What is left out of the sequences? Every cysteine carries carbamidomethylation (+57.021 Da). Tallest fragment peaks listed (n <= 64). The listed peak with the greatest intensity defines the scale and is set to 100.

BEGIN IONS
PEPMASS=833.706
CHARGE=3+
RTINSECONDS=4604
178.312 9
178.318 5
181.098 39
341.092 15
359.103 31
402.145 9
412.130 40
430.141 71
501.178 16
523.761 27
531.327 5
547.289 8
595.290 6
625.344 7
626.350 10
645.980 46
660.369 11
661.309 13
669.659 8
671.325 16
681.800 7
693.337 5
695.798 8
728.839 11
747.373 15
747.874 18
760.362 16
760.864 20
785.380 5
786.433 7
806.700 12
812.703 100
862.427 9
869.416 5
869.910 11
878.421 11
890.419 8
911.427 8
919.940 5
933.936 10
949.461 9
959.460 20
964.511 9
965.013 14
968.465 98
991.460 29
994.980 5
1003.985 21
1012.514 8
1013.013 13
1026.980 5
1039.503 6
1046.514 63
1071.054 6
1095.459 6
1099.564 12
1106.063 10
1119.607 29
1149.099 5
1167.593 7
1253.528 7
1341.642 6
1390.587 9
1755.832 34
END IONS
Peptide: CN[-17.0265]TAAPM[+15.9949]WLNGTHPSSDEGIVSR (prob. 40%)
Observed mass: 2498.096 Da
Marked peaks: 531.33 (y5), 660.37 (y6 +E), 862.43 (y8 +SD), 949.46 (y9 +S), 1046.51 (y10 +P), 523.76 (y10^2), 1341.64 (y13 +GTH), 671.33 (y13^2), 359.10 (b3 +CN[-17.0265]T), 430.14 (b4 +A), 501.18 (b5 +A), 869.42 (y16-NH3^2), 991.46 (y18-NH3^2), 1026.98 (y19-NH3^2), 341.09 (b3-H2O), 412.13 (b4-H2O), 402.15 (a4)

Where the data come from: The sample was sourced from Homo sapiens. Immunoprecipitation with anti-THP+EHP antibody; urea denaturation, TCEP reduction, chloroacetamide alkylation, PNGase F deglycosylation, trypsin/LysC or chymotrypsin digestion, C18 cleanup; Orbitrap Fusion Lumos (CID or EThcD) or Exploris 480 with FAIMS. The sample: method: Orbitrap Fusion Lumos, trypsin digest, EThcD. Proteins were subjected to digestion with trypsin. For these spectra the fragmentation method was HCD.